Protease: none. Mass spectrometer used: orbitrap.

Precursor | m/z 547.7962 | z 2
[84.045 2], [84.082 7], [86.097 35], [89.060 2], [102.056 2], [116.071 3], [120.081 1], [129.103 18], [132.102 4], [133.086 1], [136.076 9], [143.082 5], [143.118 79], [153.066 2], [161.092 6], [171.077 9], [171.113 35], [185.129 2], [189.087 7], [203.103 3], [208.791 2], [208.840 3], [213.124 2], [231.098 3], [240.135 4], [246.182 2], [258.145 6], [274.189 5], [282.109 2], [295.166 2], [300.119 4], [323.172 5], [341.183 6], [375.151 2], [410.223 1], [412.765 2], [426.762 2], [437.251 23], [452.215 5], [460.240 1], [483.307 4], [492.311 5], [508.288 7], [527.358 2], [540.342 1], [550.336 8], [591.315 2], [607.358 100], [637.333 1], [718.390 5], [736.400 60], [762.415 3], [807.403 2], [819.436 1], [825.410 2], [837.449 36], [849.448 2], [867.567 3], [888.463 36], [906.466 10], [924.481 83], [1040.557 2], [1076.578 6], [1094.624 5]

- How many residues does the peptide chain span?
  The peptide has 10 residues.

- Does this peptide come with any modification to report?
  No modifications to list.

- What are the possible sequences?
  GLSTEGIYRV
Confidence: firm, 99%
Other candidates: none in contention

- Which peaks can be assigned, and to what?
  y5 = 607.358 | y8 = 924.481 | a2 = 143.118 | y6 = 736.400 | y7 = 837.449 | b2 = 171.113 | L/I immonium = 86.097 | y3 = 437.251 | y8-18 = 906.466 | Y immonium = 136.076 | int ST-18 = 171.077 | y4 = 550.336 | int ST = 189.087 | b3 = 258.145 | int ST-28 = 161.092 | b4-18 = 341.183 | y2 = 274.189 | y6-18 = 718.390 | b3-18 = 240.135 | int TE = 231.098 | int TE-28 = 203.103 | E-18 immonium = 84.045 | E immonium = 102.056 | int STEG = 375.151 | y7-18 = 819.436 | y7-18^2+ = 410.223